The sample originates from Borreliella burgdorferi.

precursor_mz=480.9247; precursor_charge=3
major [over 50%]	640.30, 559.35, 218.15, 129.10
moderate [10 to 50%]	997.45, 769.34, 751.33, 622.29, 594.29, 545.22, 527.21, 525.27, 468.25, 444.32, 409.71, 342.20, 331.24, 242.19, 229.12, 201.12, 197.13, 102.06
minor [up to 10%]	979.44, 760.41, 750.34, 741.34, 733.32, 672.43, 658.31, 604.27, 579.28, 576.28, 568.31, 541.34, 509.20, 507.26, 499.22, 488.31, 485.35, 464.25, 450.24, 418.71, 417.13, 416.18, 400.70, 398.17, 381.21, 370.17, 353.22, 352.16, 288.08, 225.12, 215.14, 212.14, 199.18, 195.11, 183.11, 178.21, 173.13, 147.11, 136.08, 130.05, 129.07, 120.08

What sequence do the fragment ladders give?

The precursor appears at m/z 480.9247 with charge 3+; its neutral mass is 1439.752 Da.

Starting from water plus a proton (19.018), the y series reads from the C-terminus:
y2 218.15: +199.13 = a gap consistent with A + K
y3 331.24: +113.09 = L/I
y4 444.32: +113.08 = L/I
y5 559.35: +115.03 = D
y6 672.43: +113.08 = L/I
MH+ - last y ion: 768.33 = a gap (residues unknown)

Series: b; read from: N-terminus; start: a proton (1.007):
b 225.12: +224.11 = a gap (residues unknown)
b 353.22: +128.10 = K
b 468.25: +115.03 = D
b 525.27: +57.02 = G
b 640.30: +115.03 = D
b 769.34: +129.04 = E
b 997.45: +228.11 = a gap consistent with D + L/I, or E + V, or M + P

These singly charged ions give only part of the sequence: <224.11>KDGDELDLL<199.13>. Read L as L or I.

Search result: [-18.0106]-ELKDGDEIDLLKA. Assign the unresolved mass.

[-18.0106]-EL weighs 224.116, for the gap of 224.11.
KA weighs 199.132, for the gap of 199.13.
The whole peptide comes to 1439.751 Da, against 1439.752 measured.

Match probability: 99%
Peak annotations:
  102.06 Imm-E
  197.13 a2
  201.12 y2-17
  218.15 y2
  225.12 b2
  229.12 int. ID
  242.19 int. LK
  288.08 int. DGD
  331.24 y3
  342.20 int. IDL
  353.22 b3
  416.18 int. KDGD
  417.13 int. DGDE
  444.32 y4
  450.24 b4-18
  468.25 b4
  507.26 b5-18
  525.27 b5
  541.34 y5-18
  559.35 y5
  622.29 b6-18
  640.30 b6
  672.43 y6
  741.34 a7
  751.33 b7-18
  769.34 b7
  979.44 b9-18
  997.45 b9